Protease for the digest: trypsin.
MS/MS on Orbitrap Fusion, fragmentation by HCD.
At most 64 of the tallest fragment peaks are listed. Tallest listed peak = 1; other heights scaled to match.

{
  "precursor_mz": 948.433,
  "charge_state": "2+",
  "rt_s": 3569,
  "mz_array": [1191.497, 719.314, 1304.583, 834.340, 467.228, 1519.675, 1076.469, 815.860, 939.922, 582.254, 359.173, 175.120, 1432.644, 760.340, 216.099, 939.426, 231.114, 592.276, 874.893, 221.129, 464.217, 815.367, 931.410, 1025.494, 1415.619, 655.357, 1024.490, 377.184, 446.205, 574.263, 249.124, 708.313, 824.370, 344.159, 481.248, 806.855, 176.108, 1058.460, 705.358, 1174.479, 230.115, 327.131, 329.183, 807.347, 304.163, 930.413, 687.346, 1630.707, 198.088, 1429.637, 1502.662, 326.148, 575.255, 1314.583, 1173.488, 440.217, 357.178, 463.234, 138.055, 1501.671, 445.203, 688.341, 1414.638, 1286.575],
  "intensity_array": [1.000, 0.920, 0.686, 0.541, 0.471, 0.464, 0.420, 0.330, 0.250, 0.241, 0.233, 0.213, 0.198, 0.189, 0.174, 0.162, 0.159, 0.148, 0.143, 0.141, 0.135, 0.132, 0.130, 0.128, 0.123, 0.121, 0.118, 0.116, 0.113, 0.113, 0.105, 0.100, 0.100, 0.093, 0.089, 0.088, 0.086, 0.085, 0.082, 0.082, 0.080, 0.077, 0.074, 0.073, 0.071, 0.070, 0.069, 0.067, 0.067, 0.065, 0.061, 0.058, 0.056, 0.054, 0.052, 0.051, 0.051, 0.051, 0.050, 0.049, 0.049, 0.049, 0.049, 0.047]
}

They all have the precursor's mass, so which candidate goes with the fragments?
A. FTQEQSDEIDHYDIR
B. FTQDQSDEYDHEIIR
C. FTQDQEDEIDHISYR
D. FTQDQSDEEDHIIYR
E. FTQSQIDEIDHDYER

E fits best. Count of matched b and y ions: 7 for A, 7 for B, 8 for C, 7 for D and 20 for E.

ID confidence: almost certain
Peak identities: 175.120 y1, 198.088 internal-QS-H2O, 216.099 internal-QS, 221.129 a2, 230.115 internal-TQ, 231.114 b2-H2O, 249.124 b2, 304.163 y2, 326.148 internal-QSQ-H2O, 329.183 internal-SQI, 344.159 internal-QSQ, 357.178 internal-QID, 359.173 b3-H2O, 377.184 b3, 445.203 internal-TQSQ, 446.205 b4-H2O, 464.217 b4, 467.228 y3, 574.263 b5-H2O, 575.255 b5-NH3, 582.254 y4, 592.276 b5, 687.346 b6-H2O, 705.358 b6, 708.313 y11-NH3^2, 719.314 y5, 760.340 y12^2, 815.367 y13-H2O^2, 815.860 y13-NH3^2, 824.370 y13^2, 834.340 y6, 874.893 y14^2, 939.426 precursor-H2O^2, 939.922 precursor-NH3^2, 1058.460 y8-H2O, 1076.469 y8, 1173.488 y9-H2O, 1174.479 y9-NH3, 1191.497 y9, 1286.575 y10-H2O, 1304.583 y10, 1414.638 y11-H2O, 1415.619 y11-NH3, 1429.637 b12, 1432.644 y11, 1501.671 y12-H2O, 1502.662 y12-H2O M+1, 1519.675 y12, 1630.707 y13-NH3